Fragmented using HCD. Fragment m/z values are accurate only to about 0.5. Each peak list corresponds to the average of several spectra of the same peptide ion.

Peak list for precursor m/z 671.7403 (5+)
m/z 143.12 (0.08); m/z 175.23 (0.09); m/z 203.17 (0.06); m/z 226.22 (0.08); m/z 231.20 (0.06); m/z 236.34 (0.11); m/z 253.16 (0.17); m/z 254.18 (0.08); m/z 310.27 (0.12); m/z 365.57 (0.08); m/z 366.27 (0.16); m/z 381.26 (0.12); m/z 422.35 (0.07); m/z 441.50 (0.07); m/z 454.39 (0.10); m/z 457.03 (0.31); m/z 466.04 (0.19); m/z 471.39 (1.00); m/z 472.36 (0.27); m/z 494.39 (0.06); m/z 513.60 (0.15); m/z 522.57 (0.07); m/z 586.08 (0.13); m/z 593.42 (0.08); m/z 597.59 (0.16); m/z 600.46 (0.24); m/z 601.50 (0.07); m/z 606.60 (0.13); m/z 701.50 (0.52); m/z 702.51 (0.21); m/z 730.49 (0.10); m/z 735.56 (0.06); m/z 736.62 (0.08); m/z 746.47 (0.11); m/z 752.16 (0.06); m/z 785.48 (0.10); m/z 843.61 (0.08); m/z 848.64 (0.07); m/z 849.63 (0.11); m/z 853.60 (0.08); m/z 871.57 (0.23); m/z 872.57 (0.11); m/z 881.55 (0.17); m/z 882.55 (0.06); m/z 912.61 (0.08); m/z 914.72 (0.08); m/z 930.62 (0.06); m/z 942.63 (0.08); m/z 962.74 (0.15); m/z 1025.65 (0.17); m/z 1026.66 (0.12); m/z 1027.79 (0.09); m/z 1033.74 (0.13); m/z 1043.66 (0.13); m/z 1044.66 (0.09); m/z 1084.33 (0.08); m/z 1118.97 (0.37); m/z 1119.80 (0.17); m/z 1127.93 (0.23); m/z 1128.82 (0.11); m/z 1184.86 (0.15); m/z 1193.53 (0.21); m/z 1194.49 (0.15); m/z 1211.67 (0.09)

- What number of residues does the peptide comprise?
  A total of 30 residues.

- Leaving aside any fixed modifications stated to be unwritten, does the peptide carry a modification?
  Yes. Modification list: carbamidomethylation on C13.

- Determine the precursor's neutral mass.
  Using (m/z − 1.00728) × 5, the mass is 3353.665 Da.

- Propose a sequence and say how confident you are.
  DHILNHLSIPAAC[Carbamidomethyl]FTHPEISMVGLTEPQAR (secure)

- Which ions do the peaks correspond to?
  y1 = 175.23, y4++ = 236.34, b2 = 253.16, b3 = 366.27, b7++ = 422.35, b8-H2O++ = 457.03, b8++ = 466.04, y4 = 471.39, y4 iso1 = 472.36, b9++ = 522.57, b5 = 593.42, y5 = 600.46, y5 iso1 = 601.50, b11++ = 606.60, y6 = 701.50, b6 = 730.49, b20+++ = 752.16, b7 = 843.61, y8-H2O = 853.60, y8 = 871.57, y8 iso1 = 872.57, b8-H2O = 912.61, b16++ = 914.72, b8 = 930.62, b9-H2O = 1025.65, b9 = 1043.66, b9 iso1 = 1044.66, b19++ = 1084.33, b20++ = 1127.93, b21++ = 1193.53, b11 = 1211.67

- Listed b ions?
  b2, b3, b5, b6, b7, b8, b9, b11, b16, b19, b20 and b21.

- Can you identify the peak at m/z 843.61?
  m/z 843.61 = b7; the first 7 residues (DHILNHL), charge 1+.

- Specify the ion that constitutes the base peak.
  What appears at m/z 471.39 is y4, namely the last 4 residues (PQAR), charge 1+.

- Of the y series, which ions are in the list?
  y1, y4, y5, y6 and y8.